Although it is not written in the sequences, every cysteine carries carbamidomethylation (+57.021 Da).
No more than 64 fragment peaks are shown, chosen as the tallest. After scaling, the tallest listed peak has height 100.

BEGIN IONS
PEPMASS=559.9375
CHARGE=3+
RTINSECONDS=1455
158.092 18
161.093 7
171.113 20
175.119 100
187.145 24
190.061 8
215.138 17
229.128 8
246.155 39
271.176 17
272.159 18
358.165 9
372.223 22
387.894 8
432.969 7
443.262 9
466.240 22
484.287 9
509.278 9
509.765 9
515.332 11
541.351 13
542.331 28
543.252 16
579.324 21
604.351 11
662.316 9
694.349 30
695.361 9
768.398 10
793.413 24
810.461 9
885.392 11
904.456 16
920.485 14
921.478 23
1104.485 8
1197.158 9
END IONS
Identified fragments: [(158.092, "y1-NH3"), (171.113, "internal AV"), (175.119, "y1"), (466.240, "y3"), (579.324, "y4"), (694.349, "y5"), (793.413, "y6"), (885.392, "b8"), (904.456, "y7-NH3"), (921.478, "y7")]
Suggested sequence: YNDGHAVQVDIYQR [fairly high, 90%]
Modifications: none; Calculated mass: 1676.7907 Da; Mass error: -0.0 ppm; Share of listed intensity explained: 44%; Observed mass: 1676.791 Da; Residues whose order the peaks leave open: Y1-V7, Y12-Q13

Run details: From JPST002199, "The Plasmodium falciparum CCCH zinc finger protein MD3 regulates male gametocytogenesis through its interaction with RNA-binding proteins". The study asks how the CCCH zinc finger protein MD3 controls male gametocyte development in Plasmodium falciparum. Proximity labelling (BioID) of MD3 in gametocytes, followed by mass spectrometry of the biotinylated proteins, was used to map its interaction network. BioID proximity labelling in gametocytes, streptavidin enrichment of biotinylated proteins, then LC-MS/MS proteomics. Conditions of this sample: organism: Plasmodium falciparum. The digesting enzyme was trypsin. Fragmentation = HCD.